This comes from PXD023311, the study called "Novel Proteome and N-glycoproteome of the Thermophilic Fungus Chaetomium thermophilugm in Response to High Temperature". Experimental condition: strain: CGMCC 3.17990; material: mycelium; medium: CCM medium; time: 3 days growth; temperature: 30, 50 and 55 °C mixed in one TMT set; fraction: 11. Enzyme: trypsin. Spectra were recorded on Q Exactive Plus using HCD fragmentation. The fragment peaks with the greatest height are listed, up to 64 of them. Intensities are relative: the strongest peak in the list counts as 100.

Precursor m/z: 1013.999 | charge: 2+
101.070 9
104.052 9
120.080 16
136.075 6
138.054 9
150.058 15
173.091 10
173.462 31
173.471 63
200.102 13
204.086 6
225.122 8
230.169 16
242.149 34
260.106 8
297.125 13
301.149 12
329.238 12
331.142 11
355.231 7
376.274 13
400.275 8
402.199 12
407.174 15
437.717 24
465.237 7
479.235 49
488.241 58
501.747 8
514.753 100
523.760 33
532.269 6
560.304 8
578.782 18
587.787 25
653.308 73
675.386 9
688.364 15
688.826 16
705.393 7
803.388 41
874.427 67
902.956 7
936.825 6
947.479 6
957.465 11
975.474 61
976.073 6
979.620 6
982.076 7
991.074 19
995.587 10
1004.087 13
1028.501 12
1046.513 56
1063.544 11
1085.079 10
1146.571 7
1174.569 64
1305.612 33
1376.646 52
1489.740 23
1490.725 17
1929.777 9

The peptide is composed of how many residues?
16 residues.

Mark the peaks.
y1 +M at 150.058 | y2 +F at 297.125 | b1 +[TMT6plex]-V at 329.238 | b2 +A at 400.275 | b3 +C[Carbamidomethyl] at 560.304 | b4 +Q at 688.364 | b5 +D at 803.388 | b6 +A at 874.427 | b7 +T at 975.474 | b8 +A at 1046.513 | b9 +Q at 1174.569 | b10 +M at 1305.612 | b11 +A at 1376.646 | b12 +I at 1489.740 | y3-H2O at 407.174 | b7-H2O at 957.465 | b8-H2O at 1028.501 | a7 at 947.479 | a9 at 1146.571 | internal TAQ at 301.149 | internal AQM at 331.142 | internal ILQ at 355.231 | Q immonium at 101.070 | M immonium at 104.052 | F immonium at 120.080 | tag ion at 230.169

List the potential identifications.
- [TMT6plex]-VAC[Carbamidomethyl]QDATAQMAILQFM 0.99

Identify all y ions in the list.
y1 and y2.

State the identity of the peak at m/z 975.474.
mz=975.474; ion=b7; description=the first 7 residues (VACQDAT), charge 1+